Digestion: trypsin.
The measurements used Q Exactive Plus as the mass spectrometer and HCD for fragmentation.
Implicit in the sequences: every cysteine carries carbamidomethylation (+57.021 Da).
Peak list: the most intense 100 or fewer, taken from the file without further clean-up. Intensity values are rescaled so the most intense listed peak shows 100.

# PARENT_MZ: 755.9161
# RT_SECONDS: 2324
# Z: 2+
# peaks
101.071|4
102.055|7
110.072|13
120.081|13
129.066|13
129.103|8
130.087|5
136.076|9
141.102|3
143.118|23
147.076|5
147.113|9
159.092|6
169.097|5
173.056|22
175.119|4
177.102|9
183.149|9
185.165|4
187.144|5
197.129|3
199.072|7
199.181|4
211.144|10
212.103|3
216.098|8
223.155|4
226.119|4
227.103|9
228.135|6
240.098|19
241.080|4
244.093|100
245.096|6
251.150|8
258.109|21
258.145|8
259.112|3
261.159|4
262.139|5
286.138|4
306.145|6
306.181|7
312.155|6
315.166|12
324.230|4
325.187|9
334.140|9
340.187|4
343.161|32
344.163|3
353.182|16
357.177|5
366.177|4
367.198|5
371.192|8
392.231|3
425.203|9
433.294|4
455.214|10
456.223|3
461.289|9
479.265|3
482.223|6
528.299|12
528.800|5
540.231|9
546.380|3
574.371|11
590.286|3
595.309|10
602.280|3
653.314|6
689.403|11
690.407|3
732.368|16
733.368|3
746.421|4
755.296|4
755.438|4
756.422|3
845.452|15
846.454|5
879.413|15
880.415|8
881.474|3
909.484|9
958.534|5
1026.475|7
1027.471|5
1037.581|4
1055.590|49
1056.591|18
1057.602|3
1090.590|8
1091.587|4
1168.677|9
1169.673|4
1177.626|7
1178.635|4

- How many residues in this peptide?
  14 residues.

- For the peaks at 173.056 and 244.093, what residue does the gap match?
  gap=71.037; residue=alanine (A); residue mass=71.037

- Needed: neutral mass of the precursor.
  1509.818 Da, which is the difference m/z − 1.00728 multiplied by 2.

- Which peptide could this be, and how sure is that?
  1) DGAVLPILHLN(+0.98)GYK (prob. 0.99)

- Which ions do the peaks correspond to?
  imm. H	110.072
y1-H2O	129.103
y1-NH3	130.087
imm. Y	136.076
y1	147.113
b2	173.056
a3	216.098
int GAV	228.135
b3	244.093
b3 M+1	245.096
int LN(+0.98)G	286.138
a4	315.166
int LPI	324.230
b4	343.161
b4 M+1	344.163
int HLN(+0.98)	366.177
y3	367.198
int PILH	461.289
int LHLN(+0.98)	479.265
y4	482.223
y9²⁺	528.299
y9²⁺ M+1	528.800
int PILHL	574.371
y5	595.309
int PILHLN(+0.98)	689.403
int PILHLN(+0.98) M+1	690.407
y6	732.368
y6 M+1	733.368
y7	845.452
y7 M+1	846.454
y8	958.534
y9	1055.590
y9 M+1	1056.591
y9 M+2	1057.602
y10	1168.677
y10 M+1	1169.673

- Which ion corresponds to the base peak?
  For m/z 244.093, the assignment is b3: the first 3 residues (DGA), charge 1+.

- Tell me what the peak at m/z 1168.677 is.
  At m/z 1168.677: y10, corresponding to the last 10 residues (LPILHLNGYK), charge 1+.

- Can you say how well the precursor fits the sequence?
  The error is -1.0 ppm, given a calculated m/z of 755.9168.